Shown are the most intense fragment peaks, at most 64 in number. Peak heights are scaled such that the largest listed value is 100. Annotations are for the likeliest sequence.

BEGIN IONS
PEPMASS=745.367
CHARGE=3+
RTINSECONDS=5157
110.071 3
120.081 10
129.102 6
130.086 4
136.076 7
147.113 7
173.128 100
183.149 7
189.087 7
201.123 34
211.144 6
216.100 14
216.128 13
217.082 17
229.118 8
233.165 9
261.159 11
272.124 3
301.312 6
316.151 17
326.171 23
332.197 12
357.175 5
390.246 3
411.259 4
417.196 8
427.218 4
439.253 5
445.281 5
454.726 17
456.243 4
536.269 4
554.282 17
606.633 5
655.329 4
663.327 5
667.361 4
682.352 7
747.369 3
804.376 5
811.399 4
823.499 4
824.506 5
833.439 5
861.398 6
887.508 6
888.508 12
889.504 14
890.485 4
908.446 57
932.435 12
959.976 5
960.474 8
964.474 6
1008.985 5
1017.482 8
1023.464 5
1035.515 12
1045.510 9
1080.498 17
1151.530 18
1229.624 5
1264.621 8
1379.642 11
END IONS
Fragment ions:
  129.102 y1-18
  130.086 y1-17
  136.076 Y immonium
  147.113 y1
  173.128 a2
  183.149 int(PL-28)
  189.087 int(DT-28)
  201.123 b2
  211.144 int(PL)
  217.082 int(DT)
  229.118 int(LD)
  316.151 b3
  326.171 int(PLD)
  357.175 int(DIAG)
  390.246 y3
  417.196 b4
  427.218 int(LDTP)
  439.253 int(PLDI)
  454.726 y7^2+
  554.282 int(PLDID)
  667.361 int(PLDIDI)
  682.352 y5
  804.376 y14^2+
  811.399 y6
  908.446 y7
  959.976 y17^2+
  960.474 y17^2+ iso1
  1008.985 y18-17^2+
  1017.482 y18^2+
  1023.464 y8
  1080.498 y9
  1151.530 y10
  1264.621 y11
  1379.642 y12
Leading candidate: SLDTPLDIDIAGDPEYERSK, probability 0.99
PTMs: none; Elemental formula: C96H152N24O37; Calculated mass: 2233.0750 Da; Cleavages seen: 14 of 19; Protein: Protocadherin 1 (Pcdh1, F7BJK1); Peptide ends: one end was not made by the enzyme

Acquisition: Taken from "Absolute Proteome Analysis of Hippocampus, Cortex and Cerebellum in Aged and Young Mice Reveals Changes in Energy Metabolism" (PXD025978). The analysed material came from Mus musculus. Sample details: strain: C57BL/10J; extract: SDS lysate, MED FASP LysC and trypsin digest. Protein digestion was performed with trypsin. Fragment spectra were generated by HCD and measured on Q Exactive HF.